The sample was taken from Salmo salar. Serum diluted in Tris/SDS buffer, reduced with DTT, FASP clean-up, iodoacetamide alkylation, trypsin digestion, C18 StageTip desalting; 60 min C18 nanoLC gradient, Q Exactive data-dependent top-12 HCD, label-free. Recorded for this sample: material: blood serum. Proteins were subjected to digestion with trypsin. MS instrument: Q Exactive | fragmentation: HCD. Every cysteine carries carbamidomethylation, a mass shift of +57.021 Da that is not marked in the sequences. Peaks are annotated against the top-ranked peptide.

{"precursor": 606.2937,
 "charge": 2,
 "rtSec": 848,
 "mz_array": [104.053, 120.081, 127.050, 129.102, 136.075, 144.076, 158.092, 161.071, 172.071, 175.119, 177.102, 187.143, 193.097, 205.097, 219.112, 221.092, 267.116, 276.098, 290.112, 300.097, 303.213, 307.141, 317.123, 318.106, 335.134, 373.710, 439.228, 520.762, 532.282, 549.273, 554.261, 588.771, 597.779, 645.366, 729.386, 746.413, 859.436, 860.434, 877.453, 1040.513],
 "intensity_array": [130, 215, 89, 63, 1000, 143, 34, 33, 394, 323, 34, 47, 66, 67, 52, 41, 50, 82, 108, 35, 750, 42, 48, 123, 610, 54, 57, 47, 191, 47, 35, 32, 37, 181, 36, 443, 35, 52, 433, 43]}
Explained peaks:
175.12  y1
303.21  y2
532.28  y4
645.37  y5
746.41  y6
373.71  y6²⁺
877.45  y7
439.23  y7²⁺
1040.51  y8
520.76  y8²⁺
549.27  y9²⁺
172.07  b2
335.13  b3
158.09  y1-NH3
729.39  y6-NH3
859.44  y7-H2O
860.43  y7-NH3
317.12  b3-H2O
318.11  b3-NH3
144.08  a2
307.14  a3
597.78  precursor-NH3²⁺
193.10  int. GY-CO
221.09  int. GY
104.05  imm M
136.08  imm Y
Best hit: NGYMTINDKR
Est. probability: 99%
Other possibilities: none in contention
PTMs: none; Chemical formula: C50H82N16O17S; Mass error: -3.0 ppm; Share of listed intensity explained: 85%; Residues the ladder does not order: N7-D8